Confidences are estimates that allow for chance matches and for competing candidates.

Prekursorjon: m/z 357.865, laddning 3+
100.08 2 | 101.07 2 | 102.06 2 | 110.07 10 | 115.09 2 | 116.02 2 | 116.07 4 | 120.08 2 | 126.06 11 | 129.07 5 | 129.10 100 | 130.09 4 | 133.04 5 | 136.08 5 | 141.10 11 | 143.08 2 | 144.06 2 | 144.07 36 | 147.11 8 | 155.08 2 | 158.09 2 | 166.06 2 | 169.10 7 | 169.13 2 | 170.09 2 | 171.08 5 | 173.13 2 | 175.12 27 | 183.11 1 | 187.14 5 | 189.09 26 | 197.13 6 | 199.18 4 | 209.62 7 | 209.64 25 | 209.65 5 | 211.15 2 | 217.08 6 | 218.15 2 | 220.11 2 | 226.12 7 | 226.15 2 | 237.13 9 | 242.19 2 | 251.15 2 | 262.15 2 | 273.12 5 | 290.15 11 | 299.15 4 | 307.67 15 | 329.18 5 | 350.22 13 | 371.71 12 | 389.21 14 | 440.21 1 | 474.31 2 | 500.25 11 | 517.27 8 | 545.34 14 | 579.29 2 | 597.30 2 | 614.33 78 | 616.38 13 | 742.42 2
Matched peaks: {"y1 +R": 175.12, "y2 +D": 290.15, "y3 +V": 389.21, "y4 +Q": 517.27, "y5 +P": 614.33, "y5²⁺": 307.67, "y6 +K": 742.42, "y6²⁺": 371.71, "b2 +DT": 217.08, "y1-NH3": 158.09, "y2-NH3": 273.12, "y4-NH3": 500.25, "y5-NH3": 597.30, "y5-NH3²⁺": 299.15, "a2": 189.09, "int. PQVD": 440.21, "Q immonium": 101.07}
Likeliest peptide: DTIKPQVDR [firm]
PTMs: none
Chemical formula: C45H78N14O16
Bonds covered: 7 of 8
Precursor neutral mass: 1070.573 Da
Order not shown by the fragments: D1-T2

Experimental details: Organism(s): Macrostomum lignano. Protease for the digest: trypsin. Instrument = Q Exactive; fragmentation = HCD.